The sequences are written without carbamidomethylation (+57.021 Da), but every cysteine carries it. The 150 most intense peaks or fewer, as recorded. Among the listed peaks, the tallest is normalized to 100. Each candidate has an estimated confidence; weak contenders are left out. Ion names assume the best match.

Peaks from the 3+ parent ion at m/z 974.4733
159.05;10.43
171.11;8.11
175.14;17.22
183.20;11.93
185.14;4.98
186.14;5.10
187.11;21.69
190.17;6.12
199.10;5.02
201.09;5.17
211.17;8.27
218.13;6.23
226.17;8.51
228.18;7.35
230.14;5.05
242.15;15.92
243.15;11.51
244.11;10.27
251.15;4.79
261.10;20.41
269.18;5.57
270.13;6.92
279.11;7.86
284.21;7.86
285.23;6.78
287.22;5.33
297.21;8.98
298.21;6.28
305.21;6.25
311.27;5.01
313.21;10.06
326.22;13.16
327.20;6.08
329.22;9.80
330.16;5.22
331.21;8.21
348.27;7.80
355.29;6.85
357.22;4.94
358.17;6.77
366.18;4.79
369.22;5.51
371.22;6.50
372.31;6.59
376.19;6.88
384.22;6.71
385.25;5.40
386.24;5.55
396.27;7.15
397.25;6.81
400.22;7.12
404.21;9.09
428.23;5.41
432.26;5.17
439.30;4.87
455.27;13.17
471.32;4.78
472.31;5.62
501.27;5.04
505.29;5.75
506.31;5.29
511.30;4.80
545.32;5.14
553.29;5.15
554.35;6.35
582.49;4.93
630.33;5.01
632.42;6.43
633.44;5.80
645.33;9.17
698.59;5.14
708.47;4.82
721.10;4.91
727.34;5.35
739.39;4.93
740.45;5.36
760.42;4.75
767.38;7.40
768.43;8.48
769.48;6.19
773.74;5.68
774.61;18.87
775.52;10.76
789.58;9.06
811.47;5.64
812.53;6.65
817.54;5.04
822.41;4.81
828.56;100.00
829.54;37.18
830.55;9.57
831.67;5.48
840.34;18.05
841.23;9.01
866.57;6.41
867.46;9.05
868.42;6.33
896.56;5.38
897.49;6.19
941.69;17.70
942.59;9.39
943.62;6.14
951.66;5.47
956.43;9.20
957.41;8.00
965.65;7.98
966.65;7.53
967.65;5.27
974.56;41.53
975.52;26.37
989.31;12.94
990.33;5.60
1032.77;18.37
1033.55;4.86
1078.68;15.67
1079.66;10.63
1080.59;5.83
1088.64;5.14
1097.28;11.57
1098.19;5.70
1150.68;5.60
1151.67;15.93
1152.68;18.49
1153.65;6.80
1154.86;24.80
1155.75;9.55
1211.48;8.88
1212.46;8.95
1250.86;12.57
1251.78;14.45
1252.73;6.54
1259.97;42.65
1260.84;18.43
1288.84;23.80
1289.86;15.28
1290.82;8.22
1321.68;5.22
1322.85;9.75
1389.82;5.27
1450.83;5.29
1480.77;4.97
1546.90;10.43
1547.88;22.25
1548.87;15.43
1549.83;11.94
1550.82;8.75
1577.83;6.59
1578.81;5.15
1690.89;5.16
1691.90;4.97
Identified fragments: y1 +R at 175.14, y4 +AAD at 432.26, y5 +L at 545.32, y6 +S at 632.42, y8 +PV at 828.56, y9 +I at 941.69, y10 +H at 1078.68, y12 +PI at 1288.84, y13 +T at 1389.82, y16++ +LEC at 896.56, y18++ +GQ at 989.31, y19++ +S at 1032.77, y20++ +E at 1097.28, y21++ +D at 1154.86, y22++ +L at 1211.48, y23++ +P at 1259.97, b2 +GE at 187.11, b4 +GC at 404.21, b5 +P at 501.27, y8-NH3 at 811.47, y23-H2O++ at 1250.86, b3-H2O at 226.17, b4-H2O at 386.24, y8 isotope at 829.54, y9 isotope at 942.59, y10 isotope at 1079.66, y12 isotope at 1289.86
Ranking:
1) GEGCPLDESGQLECTPIHIPVSLAADR	almost certain, 99%
Calculated mass: 2920.3695 Da | Precursor mass error: +9.8 ppm | Share of listed intensity explained: 32% | Taxon: Trypanosoma brucei | Measured neutral mass: 2920.398 Da | Order not fixed by the main ion series: G1-E2, G3-C4, G10-Q11, L12-C14, P16-I17, P20-V21, A24-D26

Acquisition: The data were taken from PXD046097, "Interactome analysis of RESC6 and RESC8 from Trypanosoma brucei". Sample from Trypanosoma brucei. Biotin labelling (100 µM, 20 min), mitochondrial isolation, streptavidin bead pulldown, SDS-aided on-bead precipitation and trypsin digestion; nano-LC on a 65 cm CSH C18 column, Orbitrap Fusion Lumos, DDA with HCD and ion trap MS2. The sample: strain: procyclic form 29-13; material: mitochondrial extract; extract: streptavidin pulldown of biotinylated proteins; genotype: RESC8-TurboID, RESC14 RNAi. The sample was digested using trypsin. Instrument: Orbitrap Fusion Lumos; fragmentation: HCD. Fragment m/z values are accurate only to about 0.5.